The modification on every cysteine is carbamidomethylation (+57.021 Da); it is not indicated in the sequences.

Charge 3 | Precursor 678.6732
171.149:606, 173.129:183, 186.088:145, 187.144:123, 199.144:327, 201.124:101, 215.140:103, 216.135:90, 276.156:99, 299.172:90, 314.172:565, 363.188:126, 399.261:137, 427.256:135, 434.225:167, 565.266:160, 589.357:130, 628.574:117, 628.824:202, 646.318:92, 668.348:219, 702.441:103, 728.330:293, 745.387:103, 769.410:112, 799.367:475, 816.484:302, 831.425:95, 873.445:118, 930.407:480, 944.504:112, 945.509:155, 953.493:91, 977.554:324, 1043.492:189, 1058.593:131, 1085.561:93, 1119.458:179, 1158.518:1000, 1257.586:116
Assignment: IPHFGYCDEVNLTELVK
Estimated probability: 90%
Modifications: only the fixed ones | Elemental formula: C92H140N22O28S | Share of listed intensity explained: 9% | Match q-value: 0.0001 | Stretches of unproven order: I1-E9, T13-K17
Peak identities: y7 816.484; b9 1119.458; y5 589.357; y6 702.441
Likely co-fragmented peptide: VVDLMAYMASKE, 2+, precursor 678.83. Ions: b2 199.144; y2 276.156; b3 314.172; y3 363.188; b4 427.256; y4 434.225; y5 565.266; y6 728.330; y7 799.367; y8 930.407; y9 1043.492; y10 1158.518; y11 1257.586

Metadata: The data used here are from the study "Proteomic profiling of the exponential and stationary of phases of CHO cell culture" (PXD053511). Sample from Cricetulus griseus. A non-antibody-producing CHO-K1GS cell line was grown in shake flasks to compare the proteome of exponential and stationary growth phases. Cells were harvested at 96 h (exponential, n = 4 flasks) and at 168 h (stationary, n = 4 flasks) after seeding. Experimental condition: strain: CHO-K1GS (non-antibody producing); material: cell pellet; medium: CD FortiCHO with 4 mM L-glutamine; treatment: cycloheximide before harvest; dose: 100 µg/ml for 5 min; time: 96 h (exponential phase). enzyme=trypsin. For these measurements the instrument was Orbitrap Eclipse and fragmentation was done by HCD.